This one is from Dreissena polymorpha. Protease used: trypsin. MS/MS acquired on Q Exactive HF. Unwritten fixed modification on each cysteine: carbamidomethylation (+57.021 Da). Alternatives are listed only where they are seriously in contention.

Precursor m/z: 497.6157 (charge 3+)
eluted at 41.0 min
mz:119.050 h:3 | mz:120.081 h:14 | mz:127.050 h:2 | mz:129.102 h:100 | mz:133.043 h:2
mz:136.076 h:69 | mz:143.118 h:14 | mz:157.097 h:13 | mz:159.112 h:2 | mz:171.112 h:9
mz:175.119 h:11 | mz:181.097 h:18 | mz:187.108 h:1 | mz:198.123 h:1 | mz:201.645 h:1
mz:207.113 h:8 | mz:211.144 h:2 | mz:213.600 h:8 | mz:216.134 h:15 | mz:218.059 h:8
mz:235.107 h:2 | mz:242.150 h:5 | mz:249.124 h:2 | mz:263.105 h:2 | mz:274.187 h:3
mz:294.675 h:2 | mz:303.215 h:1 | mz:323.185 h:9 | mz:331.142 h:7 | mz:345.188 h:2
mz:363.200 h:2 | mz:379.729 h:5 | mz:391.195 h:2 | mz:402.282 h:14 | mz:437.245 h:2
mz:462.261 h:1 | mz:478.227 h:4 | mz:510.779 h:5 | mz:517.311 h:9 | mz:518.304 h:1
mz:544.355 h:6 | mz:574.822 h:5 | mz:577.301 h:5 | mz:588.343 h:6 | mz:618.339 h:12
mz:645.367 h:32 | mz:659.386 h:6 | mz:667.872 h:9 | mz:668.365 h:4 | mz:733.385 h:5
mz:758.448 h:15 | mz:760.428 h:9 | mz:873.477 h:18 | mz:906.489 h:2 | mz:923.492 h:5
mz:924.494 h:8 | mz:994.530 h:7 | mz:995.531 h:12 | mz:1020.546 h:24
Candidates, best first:
1. GVVSKFDIGADKVR, 99%
Modifications: none
Elemental formula: C66H111N19O20
Calculated mass: 1489.8253 Da
Precursor error: -0.0 ppm
Intensity explained: 65%
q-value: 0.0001
Taxon: Dreissena polymorpha
Measured neutral mass: 1489.825 Da
Fragment annotation: 120.081: imm(F), 129.102: a2, 143.118: int IG-CO, 157.097: b2, 159.112: int VS-CO, 171.112: int IG, 175.119: y1, 187.108: int VS, 198.123: int SK-H2O, 201.645: y3++, 216.134: int SK, 235.107: int FD-CO, 242.150: int IGA, 263.105: int FD, 274.187: y2, 294.675: y5++, 323.185: y6++, 363.200: int SKF, 379.729: y7++, 391.195: int KFD, 402.282: y3, 437.245: y8++, 478.227: int SKFD, 510.779: y9++, 517.311: y4, 574.822: y10++, 588.343: y5, 618.339: y11++, 645.367: y6, 667.872: y12++, 733.385: b7, 758.448: y7, 873.477: y8, 1020.546: y9